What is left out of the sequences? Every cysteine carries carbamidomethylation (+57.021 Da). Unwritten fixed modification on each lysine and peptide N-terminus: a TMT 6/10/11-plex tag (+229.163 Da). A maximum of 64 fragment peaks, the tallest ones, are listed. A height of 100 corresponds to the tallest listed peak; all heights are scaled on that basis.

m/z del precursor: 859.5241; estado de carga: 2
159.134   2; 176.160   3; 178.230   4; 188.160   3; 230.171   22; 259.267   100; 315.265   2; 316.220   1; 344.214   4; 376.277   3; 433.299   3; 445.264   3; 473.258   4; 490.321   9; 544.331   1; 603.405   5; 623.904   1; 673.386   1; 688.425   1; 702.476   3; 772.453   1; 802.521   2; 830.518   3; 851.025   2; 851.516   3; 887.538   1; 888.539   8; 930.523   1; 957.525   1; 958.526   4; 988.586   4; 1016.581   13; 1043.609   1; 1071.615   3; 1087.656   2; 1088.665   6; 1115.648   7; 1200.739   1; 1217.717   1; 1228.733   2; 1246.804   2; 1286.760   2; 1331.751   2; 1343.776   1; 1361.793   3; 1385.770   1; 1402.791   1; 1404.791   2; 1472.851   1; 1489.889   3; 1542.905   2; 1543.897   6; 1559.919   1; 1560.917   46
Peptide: NEKGEVIGGK
Probability: 99%
Modifications: only the fixed ones
Chemical formula: C67[13C]12H135N16[15N]3O22
Monoisotopic mass: 1717.0343 Da
Explained intensity: 32%
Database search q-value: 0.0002
Species: Bacillus subtilis
Residues the ladder does not order: none
Ions assigned:
| m/z | ion |
|---|---|
| 230.171 | whole tag |
| 316.220 | a1 |
| 344.214 | b1 |
| 376.277 | y1 |
| 433.299 | y2 |
| 445.264 | a2 |
| 473.258 | b2 |
| 490.321 | y3 |
| 544.331 | internal EKG |
| 603.405 | y4 |
| 702.476 | y5 |
| 802.521 | a3 |
| 830.518 | b3 |
| 887.538 | b4 |
| 888.539 | y7 |
| 988.586 | a5 |
| 1016.581 | b5 |
| 1087.656 | a6 |
| 1115.648 | b6 |
| 1200.739 | a7 |
| 1228.733 | b7 |

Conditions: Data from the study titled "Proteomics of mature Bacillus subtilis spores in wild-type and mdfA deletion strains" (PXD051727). Biological source: Bacillus subtilis PY79. Sample conditions: strain: PY79; material: mature spores; extract: high pH reversed-phase peptide fraction; fraction: 4. Digestion was done with trypsin. Recorded on Orbitrap Fusion.